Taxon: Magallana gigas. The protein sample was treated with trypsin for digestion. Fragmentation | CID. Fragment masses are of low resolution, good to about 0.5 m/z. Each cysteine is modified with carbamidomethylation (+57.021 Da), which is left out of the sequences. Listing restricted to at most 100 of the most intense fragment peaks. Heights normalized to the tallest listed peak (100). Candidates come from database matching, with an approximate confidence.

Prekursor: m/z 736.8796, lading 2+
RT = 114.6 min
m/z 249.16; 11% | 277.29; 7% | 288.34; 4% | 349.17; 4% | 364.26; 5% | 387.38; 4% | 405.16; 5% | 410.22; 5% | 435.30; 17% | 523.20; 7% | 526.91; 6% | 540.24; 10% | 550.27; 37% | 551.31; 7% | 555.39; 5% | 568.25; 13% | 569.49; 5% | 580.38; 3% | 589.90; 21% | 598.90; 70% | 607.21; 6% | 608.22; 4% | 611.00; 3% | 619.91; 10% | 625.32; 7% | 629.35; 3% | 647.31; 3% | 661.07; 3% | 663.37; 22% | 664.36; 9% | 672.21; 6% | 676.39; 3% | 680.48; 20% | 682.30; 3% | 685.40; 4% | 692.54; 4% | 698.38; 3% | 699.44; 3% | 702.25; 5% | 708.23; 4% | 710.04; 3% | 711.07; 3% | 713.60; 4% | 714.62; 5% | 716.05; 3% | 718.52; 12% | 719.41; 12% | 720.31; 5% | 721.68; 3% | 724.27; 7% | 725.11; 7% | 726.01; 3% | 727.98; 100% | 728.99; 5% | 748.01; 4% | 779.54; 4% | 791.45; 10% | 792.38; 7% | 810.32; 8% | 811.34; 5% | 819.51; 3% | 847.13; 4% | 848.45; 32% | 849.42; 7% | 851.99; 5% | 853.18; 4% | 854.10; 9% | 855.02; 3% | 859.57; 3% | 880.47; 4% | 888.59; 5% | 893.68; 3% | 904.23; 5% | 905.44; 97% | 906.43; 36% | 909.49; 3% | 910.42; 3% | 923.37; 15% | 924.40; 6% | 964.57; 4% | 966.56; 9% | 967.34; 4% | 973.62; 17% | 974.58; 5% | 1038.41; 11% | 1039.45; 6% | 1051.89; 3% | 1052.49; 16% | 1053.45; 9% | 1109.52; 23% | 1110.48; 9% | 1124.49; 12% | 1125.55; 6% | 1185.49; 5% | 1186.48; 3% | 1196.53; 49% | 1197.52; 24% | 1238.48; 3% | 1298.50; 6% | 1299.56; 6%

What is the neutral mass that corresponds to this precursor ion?
A neutral mass of 1471.745 Da follows from (m/z − 1.00728) × 2.

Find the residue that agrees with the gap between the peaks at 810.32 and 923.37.
Gap of 113.05 observed, consistent with residue mass 113.08 for leucine or isoleucine (L/I).

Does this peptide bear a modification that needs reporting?
Negative.

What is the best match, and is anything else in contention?
LYSGFGGQIDFIR
ID confidence: 0.99

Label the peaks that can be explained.
m/z 435.30: y(3)
m/z 550.27: y(4)
m/z 663.37: y(5)
m/z 791.45: y(6)
m/z 848.45: y(7)
m/z 905.44: y(8)
m/z 1052.49: y(9)
m/z 1109.52: y(10)
m/z 1196.53: y(11)
m/z 598.90: y(11)++
m/z 680.48: y(12)++
m/z 364.26: b(3)
m/z 568.25: b(5)
m/z 625.32: b(6)
m/z 682.30: b(7)
m/z 810.32: b(8)
m/z 923.37: b(9)
m/z 1038.41: b(10)
m/z 1185.49: b(11)
m/z 589.90: y(11)-H2O++
m/z 607.21: b(6)-H2O
m/z 249.16: a(2)
m/z 540.24: a(5)
m/z 727.98: prec-H2O++
m/z 551.31: y(4) isotope
m/z 664.36: y(5) isotope
m/z 811.34: b(8) isotope
m/z 849.42: y(7) isotope
m/z 906.43: y(8) isotope
m/z 924.40: b(9) isotope
m/z 1039.45: b(10) isotope
m/z 1053.45: y(9) isotope
m/z 1110.48: y(10) isotope
m/z 1186.48: b(11) isotope
m/z 1197.52: y(11) isotope

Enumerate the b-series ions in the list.
b3, b5, b6, b7, b8, b9, b10 and b11.